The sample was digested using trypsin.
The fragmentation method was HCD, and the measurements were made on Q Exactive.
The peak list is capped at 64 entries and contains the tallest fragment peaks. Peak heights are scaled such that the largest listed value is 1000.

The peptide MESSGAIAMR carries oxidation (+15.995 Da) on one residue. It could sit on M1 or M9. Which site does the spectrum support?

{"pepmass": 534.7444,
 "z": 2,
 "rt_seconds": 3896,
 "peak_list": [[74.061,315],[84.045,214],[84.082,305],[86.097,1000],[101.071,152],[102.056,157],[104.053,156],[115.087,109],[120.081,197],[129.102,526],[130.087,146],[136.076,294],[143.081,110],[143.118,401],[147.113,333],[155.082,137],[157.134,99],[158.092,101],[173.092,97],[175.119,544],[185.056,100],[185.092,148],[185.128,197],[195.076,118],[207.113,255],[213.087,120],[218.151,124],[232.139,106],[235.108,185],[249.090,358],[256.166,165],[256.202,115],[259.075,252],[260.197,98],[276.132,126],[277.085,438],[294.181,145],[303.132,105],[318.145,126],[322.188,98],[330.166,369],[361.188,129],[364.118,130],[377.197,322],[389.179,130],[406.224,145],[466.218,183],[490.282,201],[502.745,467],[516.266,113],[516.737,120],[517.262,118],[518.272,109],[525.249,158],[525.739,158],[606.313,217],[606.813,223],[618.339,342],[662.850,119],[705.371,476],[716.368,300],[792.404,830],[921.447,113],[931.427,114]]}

Assigned site M1: M(+15.99)ESSGAIAMR. Compatible with b2 at 277.085, y7 at 705.371 and y8 at 792.404: M1. Not compatible: M9.

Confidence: high, 99%
Identified fragments: {"immonium E-18": 84.045, "immonium L/I": 86.097, "immonium E": 102.056, "immonium M": 104.053, "y1-17": 158.092, "y1": 175.119, "b2-64": 213.087, "a2": 249.090, "int(AIA)": 256.166, "b2-18": 259.075, "b2": 277.085, "int(SSGA)": 303.132, "b3": 364.118, "y3": 377.197, "y4": 490.282, "parent-64^2+": 502.745, "parent-18^2+": 525.739, "y6": 618.339, "y7": 705.371, "y8": 792.404, "y9": 921.447}